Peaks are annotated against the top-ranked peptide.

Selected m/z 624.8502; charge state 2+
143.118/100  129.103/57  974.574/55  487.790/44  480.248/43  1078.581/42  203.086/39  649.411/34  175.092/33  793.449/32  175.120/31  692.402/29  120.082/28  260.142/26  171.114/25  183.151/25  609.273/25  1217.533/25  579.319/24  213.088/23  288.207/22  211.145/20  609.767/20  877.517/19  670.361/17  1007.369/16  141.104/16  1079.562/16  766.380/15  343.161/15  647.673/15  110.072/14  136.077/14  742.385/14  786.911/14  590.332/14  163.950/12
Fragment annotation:
480.248 → y(4)
579.319 → y(5) +V
692.402 → y(6) +L
793.449 → y(7) +T
1078.581 → y(10) +GDL
171.114 → b(2) +GL
343.161 → b(4) +GD
129.103 → y(1)-H2O
143.118 → a(2)
120.082 → imm F
Peptide: GLGDLTLVFEGK - high
Chemical formula: C57H93N13O18
Mass error: +7.8 ppm
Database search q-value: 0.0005
Neutral mass: 1247.686 Da

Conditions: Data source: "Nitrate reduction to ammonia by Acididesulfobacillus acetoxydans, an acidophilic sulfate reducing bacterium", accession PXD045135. Source organism: Acididesulfobacillus acetoxydans. Sample details: strain: DSM 29876; material: cells; medium: anoxic basal medium with glycerol and yeast extract; time: mid-exponential phase; treatment: nitrate as electron acceptor (20 mM nitrate). The enzyme used for digestion was trypsin. The instrument in this experiment was Orbitrap Exploris 480; ions were fragmented by HCD.